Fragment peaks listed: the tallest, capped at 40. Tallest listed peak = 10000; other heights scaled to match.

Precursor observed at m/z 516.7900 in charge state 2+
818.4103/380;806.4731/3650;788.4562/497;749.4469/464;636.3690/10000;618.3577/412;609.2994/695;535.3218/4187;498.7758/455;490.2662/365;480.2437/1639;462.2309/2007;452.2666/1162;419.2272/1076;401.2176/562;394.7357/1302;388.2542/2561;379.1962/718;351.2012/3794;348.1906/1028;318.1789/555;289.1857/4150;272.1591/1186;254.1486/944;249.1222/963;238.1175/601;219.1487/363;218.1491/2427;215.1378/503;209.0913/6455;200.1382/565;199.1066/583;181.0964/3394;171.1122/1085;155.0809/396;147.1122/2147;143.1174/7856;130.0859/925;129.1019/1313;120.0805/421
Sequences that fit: {"EPGLTFVAAK": "99%"}
PTMs: none
Molecular formula: C48H77N11O14
Calculated monoisotopic mass: 1031.5651 Da
Precursor mass error: +0.3 ppm
Share of listed intensity explained: 82%
Bond coverage: 9 of 9
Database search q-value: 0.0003
Measured neutral mass: 1031.565 Da
Peak labels: {"147.11": "y1", "218.15": "y2", "289.19": "y3", "388.25": "y4", "535.32": "y5", "636.37": "y6", "749.45": "y7", "806.47": "y8", "452.27": "y9(2+)", "129.10": "y1-H2O", "130.09": "y1-NH3", "200.14": "y2-H2O", "272.16": "y3-NH3", "618.36": "y6-H2O", "788.46": "y8-H2O", "394.74": "y8-H2O(2+)", "209.09": "b2-H2O", "379.20": "b4-H2O", "480.24": "b5-H2O", "199.11": "a2", "143.12": "GL-CO internal", "155.08": "PG internal", "171.11": "GL internal", "215.14": "LT internal", "249.12": "TF internal", "318.18": "FVA internal", "348.19": "TFV internal", "419.23": "GLTF internal", "120.08": "imm F"}

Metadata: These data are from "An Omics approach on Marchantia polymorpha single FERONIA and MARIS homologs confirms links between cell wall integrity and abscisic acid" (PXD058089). Sample origin: Marchantia polymorpha. Experimental condition: run type: fraction series; material: thallus with rhizoids; pooled conditions: Tak-1, Tak-2, Mpfer-1, Mpmri-1; extract: strong cation exchange fractionation; fraction: SCX fraction 6. Protease for the digest: trypsin. Run on Q Exactive Plus, fragmented with HCD.